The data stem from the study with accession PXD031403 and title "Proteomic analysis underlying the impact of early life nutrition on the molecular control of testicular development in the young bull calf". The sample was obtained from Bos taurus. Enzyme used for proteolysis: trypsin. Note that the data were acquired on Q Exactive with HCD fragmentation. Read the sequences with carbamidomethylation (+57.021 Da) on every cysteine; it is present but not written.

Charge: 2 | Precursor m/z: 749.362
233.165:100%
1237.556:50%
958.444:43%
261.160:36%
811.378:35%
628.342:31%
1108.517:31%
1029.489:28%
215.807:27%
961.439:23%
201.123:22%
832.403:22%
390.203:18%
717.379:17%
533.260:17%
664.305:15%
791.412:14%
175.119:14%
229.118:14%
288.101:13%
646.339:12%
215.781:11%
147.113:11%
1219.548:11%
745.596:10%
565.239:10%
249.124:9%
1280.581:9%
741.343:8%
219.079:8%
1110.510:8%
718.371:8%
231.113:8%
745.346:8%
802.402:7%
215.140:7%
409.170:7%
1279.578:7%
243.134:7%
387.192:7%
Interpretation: FIEFEDALEQEK, probability 99%
Modified residues: none
Elemental formula: C68H100N14O24
Calculated monoisotopic mass: 1496.7035 Da
Precursor neutral mass: 1496.709 Da
Fragment matches: 233.165 (a2), 1237.556 (y10), 261.160 (b2), 1108.517 (y9), 961.439 (y8), 832.403 (y7), 390.203 (b3), 717.379 (y6), 533.260 (y4), 646.339 (y5), 147.113 (y1), 1219.548 (y10-H2O), 215.140 (int IE-CO), 243.134 (int IE)